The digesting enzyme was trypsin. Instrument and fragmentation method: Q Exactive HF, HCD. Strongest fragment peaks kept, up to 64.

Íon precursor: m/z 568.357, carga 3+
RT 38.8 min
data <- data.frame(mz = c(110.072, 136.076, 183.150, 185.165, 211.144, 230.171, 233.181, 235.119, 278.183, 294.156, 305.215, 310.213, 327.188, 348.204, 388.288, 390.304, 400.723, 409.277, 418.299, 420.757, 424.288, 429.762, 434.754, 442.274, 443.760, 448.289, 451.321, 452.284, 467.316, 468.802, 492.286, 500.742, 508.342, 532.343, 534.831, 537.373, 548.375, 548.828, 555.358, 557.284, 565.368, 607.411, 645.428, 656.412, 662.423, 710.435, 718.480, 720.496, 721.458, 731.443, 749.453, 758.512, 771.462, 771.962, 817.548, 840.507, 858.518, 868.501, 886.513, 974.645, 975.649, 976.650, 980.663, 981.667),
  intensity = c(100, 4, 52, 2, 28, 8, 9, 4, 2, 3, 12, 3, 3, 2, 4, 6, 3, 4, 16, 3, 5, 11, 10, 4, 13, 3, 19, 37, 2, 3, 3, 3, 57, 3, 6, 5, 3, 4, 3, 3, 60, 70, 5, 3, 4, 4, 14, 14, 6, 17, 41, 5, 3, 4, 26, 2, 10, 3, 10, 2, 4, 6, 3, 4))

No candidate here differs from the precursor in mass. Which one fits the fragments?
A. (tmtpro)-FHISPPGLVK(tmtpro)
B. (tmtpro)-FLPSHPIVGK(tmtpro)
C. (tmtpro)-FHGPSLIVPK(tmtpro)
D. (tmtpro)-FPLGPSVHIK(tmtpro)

Result: B, (tmtpro)-FLPSHPIVGK(tmtpro).

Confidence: confident
Fragment ions:
451.321	y1
508.342	y2
607.411	y3
720.496	y4
817.548	y5
409.277	y5++
452.284	b1
565.368	b2
662.423	b3
749.453	b4
886.513	b5
443.760	b5++
492.286	b6++
548.828	b7++
731.443	b4-H2O
868.501	b5-H2O
434.754	b5-H2O++
424.288	a1
537.373	a2
721.458	a4
858.518	a5
183.150	internal-LP-CO
211.144	internal-LP
235.119	internal-HP
310.213	internal-PIV
348.204	internal-HPI
110.072	Imm-H
305.215	cleaved tag